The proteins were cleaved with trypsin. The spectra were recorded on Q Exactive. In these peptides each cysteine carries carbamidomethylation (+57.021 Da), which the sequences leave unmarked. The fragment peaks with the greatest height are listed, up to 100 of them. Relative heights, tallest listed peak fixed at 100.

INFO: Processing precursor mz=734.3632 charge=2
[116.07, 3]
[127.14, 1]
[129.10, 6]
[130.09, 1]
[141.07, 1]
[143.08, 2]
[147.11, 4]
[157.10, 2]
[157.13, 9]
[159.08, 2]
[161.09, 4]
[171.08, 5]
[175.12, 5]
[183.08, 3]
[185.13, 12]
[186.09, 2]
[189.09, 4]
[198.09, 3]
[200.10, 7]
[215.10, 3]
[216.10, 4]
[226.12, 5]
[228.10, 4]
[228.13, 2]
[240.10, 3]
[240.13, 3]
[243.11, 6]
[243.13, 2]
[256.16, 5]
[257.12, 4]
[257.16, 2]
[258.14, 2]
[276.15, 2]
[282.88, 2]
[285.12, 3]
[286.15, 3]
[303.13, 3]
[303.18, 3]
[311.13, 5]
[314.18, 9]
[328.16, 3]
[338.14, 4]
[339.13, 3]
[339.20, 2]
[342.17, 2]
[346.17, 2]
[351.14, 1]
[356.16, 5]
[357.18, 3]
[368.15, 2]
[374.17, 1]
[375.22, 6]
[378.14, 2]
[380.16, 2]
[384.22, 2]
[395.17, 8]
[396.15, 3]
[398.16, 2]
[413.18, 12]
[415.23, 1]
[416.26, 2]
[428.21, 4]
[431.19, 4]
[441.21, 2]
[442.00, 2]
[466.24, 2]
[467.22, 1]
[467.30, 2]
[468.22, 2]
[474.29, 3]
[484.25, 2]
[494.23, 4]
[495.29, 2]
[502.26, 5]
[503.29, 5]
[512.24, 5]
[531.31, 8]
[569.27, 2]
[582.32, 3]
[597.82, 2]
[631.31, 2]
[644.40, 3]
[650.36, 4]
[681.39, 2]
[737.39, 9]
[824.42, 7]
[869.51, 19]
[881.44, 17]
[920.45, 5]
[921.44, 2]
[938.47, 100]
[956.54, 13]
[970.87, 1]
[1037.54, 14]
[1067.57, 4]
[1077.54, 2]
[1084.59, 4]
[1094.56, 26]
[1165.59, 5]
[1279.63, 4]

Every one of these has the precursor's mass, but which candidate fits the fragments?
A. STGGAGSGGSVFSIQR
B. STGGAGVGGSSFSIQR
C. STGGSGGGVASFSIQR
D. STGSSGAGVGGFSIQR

Best fit: B
Matches (b and y ions) = 13 for A, 17 for B, 10 for C and 7 for D.

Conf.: high, 99%
Peaks accounted for:
- int. GV-CO, 129.10
- int. TG-H2O, 141.07
- int. GV, 157.10
- int. TG, 159.08
- a2, 161.09
- b2-H2O, 171.08
- y1, 175.12
- int. GGA, 186.09
- b2, 189.09
- int. TGG-H2O, 198.09
- int. TGG, 216.10
- b3-H2O, 228.10
- int. AGV, 228.13
- int. GGAG, 243.11
- b4-H2O, 285.12
- y2-NH3, 286.15
- b4, 303.13
- y2, 303.18
- a5, 346.17
- b5-H2O, 356.16
- b5, 374.17
- b6-H2O, 413.18
- y3, 416.26
- b6, 431.19
- y4, 503.29
- b7-H2O, 512.24
- b8-H2O, 569.27
- y5, 650.36
- y6, 737.39
- y7, 824.42
- y8, 881.44
- y9-H2O, 920.45
- y9-NH3, 921.44
- y9, 938.47
- y10, 1037.54
- y11-NH3, 1077.54
- y11, 1094.56
- y12, 1165.59
- y14, 1279.63
Probably co-isolated: ALAQQSPQIGVVEK, 2+, precursor 734.41. Ions: y1 147.11, b2 185.13, b3 256.16, y2 276.15, y3 375.22, b4 384.22, y4 474.29, y5 531.31, y6 644.40, y8 869.51, y9 956.54, y10 1084.59